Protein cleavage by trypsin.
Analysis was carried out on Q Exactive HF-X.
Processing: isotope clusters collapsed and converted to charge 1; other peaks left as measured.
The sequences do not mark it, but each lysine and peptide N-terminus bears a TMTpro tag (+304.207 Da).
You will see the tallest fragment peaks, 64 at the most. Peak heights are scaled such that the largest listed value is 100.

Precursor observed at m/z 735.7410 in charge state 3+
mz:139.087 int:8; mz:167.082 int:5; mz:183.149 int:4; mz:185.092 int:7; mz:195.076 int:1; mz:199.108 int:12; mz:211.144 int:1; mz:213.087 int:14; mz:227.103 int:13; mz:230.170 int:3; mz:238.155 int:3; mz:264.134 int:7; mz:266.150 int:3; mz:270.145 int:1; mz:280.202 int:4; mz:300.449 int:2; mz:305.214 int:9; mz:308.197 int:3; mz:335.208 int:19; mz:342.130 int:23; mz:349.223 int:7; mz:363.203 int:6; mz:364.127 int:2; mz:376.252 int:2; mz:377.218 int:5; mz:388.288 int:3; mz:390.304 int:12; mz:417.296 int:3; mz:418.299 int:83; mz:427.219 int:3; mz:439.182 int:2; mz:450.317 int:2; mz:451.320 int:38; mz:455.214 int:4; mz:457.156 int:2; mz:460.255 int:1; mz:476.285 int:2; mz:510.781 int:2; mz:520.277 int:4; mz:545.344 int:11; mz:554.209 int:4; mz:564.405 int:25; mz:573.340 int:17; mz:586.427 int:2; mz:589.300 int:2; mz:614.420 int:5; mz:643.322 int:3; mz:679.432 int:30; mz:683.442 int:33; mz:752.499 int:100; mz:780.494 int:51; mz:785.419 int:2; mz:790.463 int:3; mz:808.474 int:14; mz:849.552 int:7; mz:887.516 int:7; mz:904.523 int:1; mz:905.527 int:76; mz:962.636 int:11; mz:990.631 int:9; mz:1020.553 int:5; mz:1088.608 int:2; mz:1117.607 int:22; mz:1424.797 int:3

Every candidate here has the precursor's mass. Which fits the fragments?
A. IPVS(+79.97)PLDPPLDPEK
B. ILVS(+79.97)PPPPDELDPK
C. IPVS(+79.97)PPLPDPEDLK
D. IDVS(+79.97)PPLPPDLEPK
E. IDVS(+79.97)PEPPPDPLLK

(C)
Matched b and y ions stand at 5 for A, 7 for B, 12 for C, 3 for D and 3 for E.

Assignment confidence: 99%
Fragment matches:
  183.149 int PL-CO
  185.092 int PD-CO
  199.108 int PE-CO
  211.144 int PL
  213.087 int PD
  227.103 int PE
  305.214 tag ion
  308.197 int PPL
  342.130 int DPE
  364.127 int PVS(+79.97)
  390.304 a1
  418.299 b1
  439.182 int PDPE
  451.320 y1
  455.214 int PEDL
  457.156 int DPED
  510.781 y6 2+
  520.277 int PPLPD
  554.209 int PDPED
  564.405 y2
  586.427 a3
  614.420 b3
  679.432 y3
  683.442 b4-H3PO4
  780.494 b5-H3PO4
  790.463 y4-H2O
  808.474 y4
  887.516 y5-H2O
  905.527 y5
  990.631 b7-H3PO4
  1020.553 y6
  1088.608 b7
  1117.607 y7
  1424.797 y10